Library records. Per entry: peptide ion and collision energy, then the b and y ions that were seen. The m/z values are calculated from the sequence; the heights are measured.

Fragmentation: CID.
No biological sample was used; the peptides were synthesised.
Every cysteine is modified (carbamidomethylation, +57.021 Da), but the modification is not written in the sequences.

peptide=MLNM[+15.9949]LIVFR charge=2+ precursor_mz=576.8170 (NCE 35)
421.256; 100 "y3" / 908.502; 74 "y7" / 454.755; 58 "y7++" / 534.340; 45 "y4" / 322.187; 45 "y2" / 732.378; 36 "b6" / 647.424; 32 "y5" / 511.297; 21 "y8++" /
794.459; 20 "y6" / 831.447; 19 "b7" / 619.294; 19 "b5" / 245.132; 15 "b2" / 506.210; 14 "b4" / 978.515; 9 "b8" / 175.119; 9 "y1" / 359.175; 8 "b3" /
1021.586; 6 "y8" / 397.733; 3 "y6++" / 324.216; 1 "y5++"

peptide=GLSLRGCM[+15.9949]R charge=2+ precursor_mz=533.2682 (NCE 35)
527.330; 100 "b5" / 891.418; 89 "b8" / 539.206; 59 "y4" / 175.119; 44 "y1" / 258.145; 43 "b3" / 744.382; 33 "b7" / 504.758; 33 "y8++" / 404.699; 25 "y6++" /
448.215; 21 "y7++" / 372.695; 21 "b7++" / 171.113; 16 "b2" / 584.352; 13 "b6" / 322.154; 12 "y2" / 371.229; 11 "b4" / 482.185; 10 "y3" / 348.157; 7 "y5++" /
695.308; 5 "y5" / 808.392; 4 "y6" / 895.424; 3 "y7" / 264.169; 1 "b5++" / 1008.508; 1 "y8" / 292.679; 1 "b6++"

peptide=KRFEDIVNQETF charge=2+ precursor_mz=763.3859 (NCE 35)
888.494; 100 "b7" / 680.846; 93 "b11++" / 630.323; 82 "b10++" / 676.341; 58 "b5" / 789.425; 42 "b6" / 1002.537; 36 "b8" / 1130.595; 25 "b9" / 561.314; 18 "b4" /
1259.638; 18 "b10" / 638.278; 14 "y5" / 565.801; 14 "b9++" / 737.346; 13 "y6" / 850.430; 11 "y7" / 267.134; 8 "y2" / 524.235; 7 "y4" / 1397.670; 5 "y11" /
285.203; 3 "b2" / 396.177; 3 "y3" / 501.772; 3 "b8++" / 699.338; 2 "y11++" / 444.751; 2 "b7++" / 1241.568; 2 "y10" / 965.457; 2 "y8" / 432.272; 2 "b3" /
395.216; 1 "b6++" / 1360.686; 1 "b11" / 1094.500; 1 "y9"

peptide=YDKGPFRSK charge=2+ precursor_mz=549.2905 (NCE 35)
410.245; 100 "y7++" / 691.389; 67 "y6" / 634.367; 21 "y5" / 346.198; 11 "y6++" / 467.759; 11 "y8++" / 464.214; 9 "b4" / 537.314; 9 "y4" / 476.238; 6 "b8++" /
407.193; 6 "b3" / 432.722; 4 "b7++" / 390.246; 4 "y3" / 819.484; 4 "y7" / 864.436; 4 "b7" / 951.468; 3 "b8" / 279.098; 2 "b2" / 234.145; 2 "y2" /
708.335; 1 "b6" / 317.687; 1 "y5++" / 934.510; 1 "y8" / 281.137; 1 "b5++" / 269.161; 1 "y4++"

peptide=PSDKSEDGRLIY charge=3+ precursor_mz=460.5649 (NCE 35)
641.817; 100 "y11++" / 599.807; 61 "b11++" / 182.081; 19 "y1" / 598.301; 18 "y10++" / 621.372; 15 "y5" / 543.265; 13 "b10++" / 736.399; 12 "y6" / 380.161; 9 "b7++" /
540.788; 8 "y9++" / 428.214; 6 "b4" / 300.119; 5 "b3" / 322.648; 4 "b6++" / 486.723; 4 "b9++" / 952.473; 3 "y8" / 185.092; 2 "b2" / 295.165; 2 "y2" /
865.441; 2 "y7" / 644.289; 2 "b6" / 759.316; 1 "b7" / 515.246; 1 "b5" / 433.224; 1 "y7++" / 368.703; 1 "y6++" / 258.127; 1 "b5++" / 564.350; 1 "y4" /
282.679; 1 "y4++" / 1085.522; 1 "b10" / 476.740; 1 "y8++" / 408.249; 1 "y3" / 972.438; 1 "b9" / 214.611; 1 "b4++" / 1080.568; 1 "y9"

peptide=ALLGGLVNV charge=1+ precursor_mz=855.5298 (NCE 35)
624.408; 100 "b7" / 738.451; 77 "b8" / 525.340; 46 "b6" / 671.409; 26 "y7" / 412.255; 12 "b5" / 558.325; 12 "y6" / 501.303; 3 "y5" / 331.198; 3 "y3" /
444.282; 3 "y4" / 355.234; 2 "b4" / 784.493; 1 "y8" / 298.213; 1 "b3"

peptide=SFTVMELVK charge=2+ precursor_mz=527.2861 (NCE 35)
819.464; 100 "y7" / 235.108; 28 "b2" / 619.348; 28 "y5" / 718.417; 24 "y6" / 336.155; 11 "b3" / 907.459; 10 "b8" / 488.308; 8 "y4" / 410.236; 7 "y7++" /
435.224; 5 "b4" / 808.391; 3 "b7" / 566.264; 3 "b5" / 246.181; 3 "y2" / 359.265; 2 "y3" / 483.770; 2 "y8++" / 695.307; 1 "b6" / 966.533; 1 "y8" /
310.178; 1 "y5++"

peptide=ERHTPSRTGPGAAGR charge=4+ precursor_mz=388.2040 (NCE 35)
513.776; 100 "y11++" / 342.853; 68 "y11+++" / 303.178; 32 "y3" / 262.632; 29 "b4++" / 431.236; 22 "y5" / 423.210; 22 "b3" / 465.249; 20 "y10++" / 376.535; 18 "y12+++" /
232.140; 17 "y2" / 416.546; 16 "b12+++" / 588.797; 9 "b11++" / 524.258; 6 "b4" / 264.648; 6 "y6++" / 624.316; 6 "b12++" / 564.299; 5 "y12++" / 511.760; 5 "b9++" /
286.151; 4 "b2" / 152.092; 4 "y3++" / 422.222; 3 "y13+++" / 187.611; 3 "y4++" / 175.119; 3 "y1" / 175.424; 3 "b4+++" / 440.225; 2 "b13+++" / 528.289; 2 "y6" /
459.232; 2 "b14+++" / 288.819; 2 "b7+++" / 392.867; 2 "b11+++" / 341.509; 2 "b9+++" / 585.310; 1 "y7" / 310.502; 1 "y10+++" / 311.159; 1 "b5++" / 354.675; 1 "b6++" /
143.579; 1 "b2++" / 293.159; 1 "y7++" / 322.502; 1 "b8+++" / 686.358; 1 "y8" / 474.255; 1 "y14+++" / 116.574; 1 "y2++" / 216.122; 1 "y5++" / 659.834; 1 "b13++" /
688.345; 1 "b14++" / 621.310; 1 "b5" / 560.286; 1 "b10++" / 236.786; 1 "b6+++"

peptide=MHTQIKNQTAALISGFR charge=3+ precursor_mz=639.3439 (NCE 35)
824.462; 100 "y15++" / 579.325; 97 "y5" / 669.353; 85 "b12++" / 466.241; 61 "y4" / 612.811; 59 "b11++" / 611.297; 57 "b5" / 725.895; 53 "b13++" / 692.409; 53 "y6" /
763.446; 49 "y7" / 269.107; 47 "b2" / 379.209; 41 "y3" / 577.293; 40 "b10++" / 773.939; 38 "y14++" / 834.483; 36 "y8" / 769.411; 36 "b14++" / 541.774; 29 "b9++" /
853.435; 19 "b7" / 532.298; 19 "y10++" / 935.531; 14 "y9" / 589.320; 13 "y11++" / 370.154; 13 "b3" / 370.200; 13 "b6++" / 498.213; 12 "b4" / 709.909; 11 "y13++" /
653.367; 11 "y12++" / 427.221; 9 "b7++" / 468.269; 8 "y9++" / 739.392; 7 "b6" / 797.922; 7 "b15++" / 1082.541; 6 "b9" / 491.250; 6 "b8++" / 382.227; 5 "y7++" /
981.493; 4 "b8" / 1063.589; 2 "y10" / 290.166; 2 "y5++" / 1177.632; 2 "y11" / 322.187; 2 "y2" / 1153.578; 2 "b10" / 306.152; 1 "b5++" / 1224.615; 1 "b11" /
1337.699; 1 "b12"